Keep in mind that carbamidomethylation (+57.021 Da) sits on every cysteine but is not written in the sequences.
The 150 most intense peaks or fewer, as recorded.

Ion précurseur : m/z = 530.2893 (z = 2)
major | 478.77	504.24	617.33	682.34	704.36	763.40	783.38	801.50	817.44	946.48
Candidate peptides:
- LELSLEEAR, 99%
Bonds covered: 5 of 8; Measured neutral mass: 1058.564 Da; Peptide ends: one end was not made by the enzyme
Peaks accounted for: 504.24 = y4, 617.33 = y5, 704.36 = y6, 817.44 = y7, 946.48 = y8

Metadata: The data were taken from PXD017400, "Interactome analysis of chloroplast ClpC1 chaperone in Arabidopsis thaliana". Sample from Arabidopsis thaliana. Recorded for this sample: material: rosette leaf, StrepTactin affinity eluate. Protease: trypsin. Acquisition was done on Q Exactive.